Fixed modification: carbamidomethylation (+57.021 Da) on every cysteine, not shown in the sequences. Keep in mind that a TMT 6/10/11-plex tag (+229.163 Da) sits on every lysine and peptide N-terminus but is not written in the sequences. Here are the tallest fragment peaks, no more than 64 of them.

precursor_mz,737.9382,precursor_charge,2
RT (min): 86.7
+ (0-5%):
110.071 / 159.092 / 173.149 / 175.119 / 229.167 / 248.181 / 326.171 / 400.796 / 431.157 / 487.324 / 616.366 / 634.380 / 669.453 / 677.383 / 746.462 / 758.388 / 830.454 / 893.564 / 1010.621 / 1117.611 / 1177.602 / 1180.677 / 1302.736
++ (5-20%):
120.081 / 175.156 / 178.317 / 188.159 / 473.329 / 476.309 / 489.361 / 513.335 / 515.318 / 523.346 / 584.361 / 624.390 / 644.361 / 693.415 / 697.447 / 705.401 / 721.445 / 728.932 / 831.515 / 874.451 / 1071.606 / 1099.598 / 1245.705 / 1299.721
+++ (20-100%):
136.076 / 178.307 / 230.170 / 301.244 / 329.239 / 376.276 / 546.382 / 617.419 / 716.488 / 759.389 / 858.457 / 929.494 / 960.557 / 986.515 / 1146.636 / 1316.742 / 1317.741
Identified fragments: 159.09 immonium W, 230.17 intact tag, 301.24 a1+, 329.24 b1+, 376.28 y1+, 431.16 internal WED, 487.32 a2+, 489.36 y2+, 515.32 b2+, 546.38 y3+, 616.37 a3+, 617.42 y4+, 644.36 b3+, 716.49 y5+, 728.93 precursor-H2O++, 759.39 b4+, 831.52 y6+, 858.46 b5+, 929.49 b6+, 960.56 y7+, 986.52 b7+, 1071.61 a8+, 1099.60 b8+, 1146.64 y8+
Suggested sequence: VWEDVAGIK (prob. 0.99)
Modified residues: only the fixed ones
Explained intensity: 67%
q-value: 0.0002
Measured neutral mass: 1473.862 Da
Order not fixed by the main ion series: none

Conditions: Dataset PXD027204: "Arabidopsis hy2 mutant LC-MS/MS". The sample under study is from Arabidopsis thaliana. Recorded for this sample: strain: Col-4; material: seedlings; genotype: wild type; medium: half-strength Murashige and Skoog, 1% sucrose, agar; fraction: 5. Protein digestion was performed with trypsin. MS instrument: Orbitrap Fusion Lumos | fragmentation: HCD.